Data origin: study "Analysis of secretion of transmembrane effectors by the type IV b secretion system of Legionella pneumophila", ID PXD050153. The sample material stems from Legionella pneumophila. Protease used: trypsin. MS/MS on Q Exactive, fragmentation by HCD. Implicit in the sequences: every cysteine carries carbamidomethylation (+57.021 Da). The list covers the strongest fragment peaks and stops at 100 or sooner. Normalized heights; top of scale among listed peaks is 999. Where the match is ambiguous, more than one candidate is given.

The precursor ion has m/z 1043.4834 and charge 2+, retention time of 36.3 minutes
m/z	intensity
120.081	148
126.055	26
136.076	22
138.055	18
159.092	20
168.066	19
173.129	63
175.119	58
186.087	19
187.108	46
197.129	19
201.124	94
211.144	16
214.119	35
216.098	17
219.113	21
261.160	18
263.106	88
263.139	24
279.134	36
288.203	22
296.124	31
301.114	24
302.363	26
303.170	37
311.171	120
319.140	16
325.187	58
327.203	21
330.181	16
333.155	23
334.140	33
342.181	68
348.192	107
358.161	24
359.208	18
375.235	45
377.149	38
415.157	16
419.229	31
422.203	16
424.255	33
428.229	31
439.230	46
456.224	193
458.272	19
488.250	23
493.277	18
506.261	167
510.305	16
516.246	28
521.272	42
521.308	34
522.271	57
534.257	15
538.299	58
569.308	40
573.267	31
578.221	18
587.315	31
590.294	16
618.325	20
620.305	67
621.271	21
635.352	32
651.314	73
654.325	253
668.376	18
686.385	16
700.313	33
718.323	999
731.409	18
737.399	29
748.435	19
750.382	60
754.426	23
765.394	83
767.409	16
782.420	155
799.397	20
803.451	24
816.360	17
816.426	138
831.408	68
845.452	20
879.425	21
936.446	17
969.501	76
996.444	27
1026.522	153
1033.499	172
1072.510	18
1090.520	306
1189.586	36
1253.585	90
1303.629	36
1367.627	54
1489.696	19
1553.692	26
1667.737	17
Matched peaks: 120.081 [imm. F], 136.076 [imm. Y], 173.129 [a2], 175.119 [y1], 201.124 [b2], 288.203 [y2], 301.114 [internal NGQ[Deamidated]], 330.181 [b3-H2O], 333.155 [internal FAN], 348.192 [b3], 358.161 [internal EVE], 375.235 [y3], 415.157 [internal NGQ[Deamidated]N], 419.229 [b4], 458.272 [y4-CH4SO], 516.246 [b5-NH3], 522.271 [y4], 573.267 [b6-NH3], 587.315 [y5-CH4SO], 590.294 [b6], 651.314 [y5], 686.385 [y6-CH4SO], 750.382 [y6], 816.360 [b8-NH3], 879.425 [y7], 936.446 [y8], 969.501 [y9-CH4SO], 996.444 [b9], 1026.522 [y10-CH4SO], 1033.499 [y9], 1072.510 [y10-H2O], 1090.520 [y10], 1189.586 [y11-CH4SO], 1253.585 [y11], 1303.629 [y12-CH4SO], 1367.627 [y12], 1489.696 [y14-CH4SO], 1553.692 [y14], 1667.737 [y15]
Possible sequences:
#1 SLFANGQ[Deamidated]NYGPGEVEM[Oxidation]SLR (0.50)
#2 SLFAN[Deamidated]GQNYGPGEVEM[Oxidation]SLR (0.45)
Localization is not certain.